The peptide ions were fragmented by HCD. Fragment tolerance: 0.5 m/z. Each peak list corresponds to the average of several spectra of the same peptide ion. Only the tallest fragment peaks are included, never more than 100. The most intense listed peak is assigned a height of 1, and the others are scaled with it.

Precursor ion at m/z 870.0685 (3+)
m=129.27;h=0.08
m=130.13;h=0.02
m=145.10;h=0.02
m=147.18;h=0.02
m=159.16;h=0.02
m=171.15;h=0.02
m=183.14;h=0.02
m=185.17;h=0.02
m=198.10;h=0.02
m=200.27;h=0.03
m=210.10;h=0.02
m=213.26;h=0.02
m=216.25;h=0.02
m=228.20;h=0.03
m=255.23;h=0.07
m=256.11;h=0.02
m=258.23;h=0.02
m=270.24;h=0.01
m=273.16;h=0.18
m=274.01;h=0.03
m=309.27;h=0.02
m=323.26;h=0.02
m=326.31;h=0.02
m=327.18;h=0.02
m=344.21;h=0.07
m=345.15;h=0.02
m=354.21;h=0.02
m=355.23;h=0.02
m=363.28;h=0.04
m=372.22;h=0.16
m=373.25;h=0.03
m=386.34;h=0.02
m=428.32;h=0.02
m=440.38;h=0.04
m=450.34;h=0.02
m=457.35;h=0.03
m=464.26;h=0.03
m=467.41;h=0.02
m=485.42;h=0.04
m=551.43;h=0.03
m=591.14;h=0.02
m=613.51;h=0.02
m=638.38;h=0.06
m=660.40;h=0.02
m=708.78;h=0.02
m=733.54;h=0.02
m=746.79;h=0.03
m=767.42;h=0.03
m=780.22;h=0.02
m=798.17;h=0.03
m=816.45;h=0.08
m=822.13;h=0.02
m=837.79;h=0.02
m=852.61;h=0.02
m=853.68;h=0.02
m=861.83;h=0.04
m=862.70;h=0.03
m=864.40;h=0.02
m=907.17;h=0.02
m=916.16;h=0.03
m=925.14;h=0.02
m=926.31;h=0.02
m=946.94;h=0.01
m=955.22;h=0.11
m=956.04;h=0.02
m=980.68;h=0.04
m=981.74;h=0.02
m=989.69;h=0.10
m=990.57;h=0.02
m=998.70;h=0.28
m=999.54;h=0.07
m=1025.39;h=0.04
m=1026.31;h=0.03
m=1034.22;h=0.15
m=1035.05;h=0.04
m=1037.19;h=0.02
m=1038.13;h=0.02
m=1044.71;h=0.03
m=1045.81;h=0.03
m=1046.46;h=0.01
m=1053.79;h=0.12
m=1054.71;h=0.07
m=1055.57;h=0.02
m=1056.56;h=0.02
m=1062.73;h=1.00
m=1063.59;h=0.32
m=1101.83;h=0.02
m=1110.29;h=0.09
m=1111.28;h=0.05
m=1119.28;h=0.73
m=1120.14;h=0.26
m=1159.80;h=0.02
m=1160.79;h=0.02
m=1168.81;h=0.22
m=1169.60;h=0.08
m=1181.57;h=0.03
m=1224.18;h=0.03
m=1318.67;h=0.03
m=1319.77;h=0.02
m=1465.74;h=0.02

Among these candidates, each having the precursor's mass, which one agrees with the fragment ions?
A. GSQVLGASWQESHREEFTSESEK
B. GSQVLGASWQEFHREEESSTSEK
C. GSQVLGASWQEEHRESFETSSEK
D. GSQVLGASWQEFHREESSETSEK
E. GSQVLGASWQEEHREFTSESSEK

Choose B, GSQVLGASWQEFHREEESSTSEK. Number of matched b and y ions: 18 for A, 25 for B, 20 for C, 23 for D and 20 for E.

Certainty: 99%
Marked peaks: y1-H2O = 129.27; b2 = 145.10; y1 = 147.18; W immonium = 159.16; b3-H2O = 255.23; y2-H2O = 258.23; b3 = 273.16; a4 = 344.21; b4-H2O = 354.21; y3 = 363.28; b4 = 372.22; b4 13C = 373.25; a5 = 457.35; y4 = 464.26; b5 = 485.42; y5 = 551.43; y6 = 638.38; y12++ = 733.54; y7 = 767.42; y21-H2O+++ or y21-NH3+++ = 816.45; y14++ = 861.83; y15++ = 955.22; y16-H2O++ = 989.69; y16++ = 998.70; y17++ = 1034.22; y18-H2O++ = 1053.79; y18++ = 1062.73; y19-H2O++ = 1110.29; y19++ = 1119.28; y20++ = 1168.81; y10 = 1181.57; y11 = 1318.67; y11 13C = 1319.77; y12 = 1465.74